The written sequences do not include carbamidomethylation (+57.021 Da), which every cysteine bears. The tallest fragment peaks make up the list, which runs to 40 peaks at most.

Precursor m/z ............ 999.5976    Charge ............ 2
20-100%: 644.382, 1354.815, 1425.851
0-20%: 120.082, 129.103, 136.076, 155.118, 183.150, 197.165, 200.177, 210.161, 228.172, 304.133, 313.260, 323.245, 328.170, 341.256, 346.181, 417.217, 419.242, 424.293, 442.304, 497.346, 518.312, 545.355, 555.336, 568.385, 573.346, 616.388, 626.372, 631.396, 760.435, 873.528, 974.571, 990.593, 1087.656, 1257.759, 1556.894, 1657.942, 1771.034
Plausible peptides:
- KVLTMAPGLITLEIVPFR 99%
Mods: none
Molecular formula: C94H160N22O23S
Calculated mass: 1997.1747 Da
Error: +3.0 ppm
Protein: Bifunctional 3'-phosphoadenosine 5'-phosphosulfate synthase 1 (PAPSS1, O43252)
Protein's organism: Homo sapiens
Observed mass: 1997.181 Da
Order not shown by the fragments: K1-V2, G8-L9, P16-R18
Fragment ions:
419.242: y3+
518.312: y4+
631.396: y5+
760.435: y6+
873.528: y7+
974.571: y8+
1087.656: y9+
1257.759: y11+
1354.815: y12+
1425.851: y13+
1556.894: y14+
1657.942: y15+
1771.034: y16+
228.172: b2+
341.256: b3+
442.304: b4+
573.346: b5+
644.382: b6+
210.161: b2-H2O+
323.245: b3-H2O+
424.293: b4-H2O+
555.336: b5-H2O+
626.372: b6-H2O+
200.177: a2+
313.260: a3+
616.388: a6+
990.593: precursor-H2O++
304.133: int(TMA)
328.170: int(LTM-H2O)
346.181: int(LTM)
417.217: int(LTMA)
120.082: imm(F)

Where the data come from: Organism of origin: Homo sapiens. The fragments were produced by HCD.